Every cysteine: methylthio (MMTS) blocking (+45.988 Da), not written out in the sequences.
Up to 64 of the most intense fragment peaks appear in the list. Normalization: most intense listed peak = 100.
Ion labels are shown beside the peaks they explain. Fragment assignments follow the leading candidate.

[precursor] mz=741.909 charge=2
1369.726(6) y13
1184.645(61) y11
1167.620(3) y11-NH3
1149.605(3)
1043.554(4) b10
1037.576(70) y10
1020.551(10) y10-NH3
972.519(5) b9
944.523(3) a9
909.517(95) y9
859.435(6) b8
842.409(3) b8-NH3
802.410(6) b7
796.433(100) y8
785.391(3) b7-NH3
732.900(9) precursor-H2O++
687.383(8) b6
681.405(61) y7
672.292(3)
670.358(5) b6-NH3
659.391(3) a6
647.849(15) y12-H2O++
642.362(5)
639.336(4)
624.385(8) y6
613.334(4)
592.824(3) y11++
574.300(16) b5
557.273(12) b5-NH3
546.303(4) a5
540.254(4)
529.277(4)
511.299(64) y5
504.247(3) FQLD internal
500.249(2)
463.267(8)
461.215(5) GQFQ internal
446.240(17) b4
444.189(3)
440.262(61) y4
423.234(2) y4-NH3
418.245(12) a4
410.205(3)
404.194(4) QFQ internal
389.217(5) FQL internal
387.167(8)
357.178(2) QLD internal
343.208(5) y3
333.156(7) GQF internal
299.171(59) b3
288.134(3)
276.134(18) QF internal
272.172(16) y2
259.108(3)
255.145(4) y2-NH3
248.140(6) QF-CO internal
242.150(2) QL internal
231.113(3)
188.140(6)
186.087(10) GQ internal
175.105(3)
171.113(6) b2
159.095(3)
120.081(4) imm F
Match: LGQFQLDGIAPAPR, probability 0.99
PTMs: none | Chemical formula: C67H107N19O19 | Monoisotopic mass: 1481.7991 Da | Backbone bonds with an ion: 12 of 13 | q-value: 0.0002 | Measured neutral mass: 1481.803 Da | Stretches of unproven order: P13-R14

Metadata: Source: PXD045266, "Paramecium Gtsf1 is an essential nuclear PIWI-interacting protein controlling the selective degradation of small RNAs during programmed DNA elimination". Organism: Paramecium triaurelia. Experimental condition: strain: 51; material: whole cells; time: about 1.5 h before onset of autogamy; extract: anti-FLAG immunoprecipitation. Digested with trypsin. Instrument: LTQ Orbitrap Elite.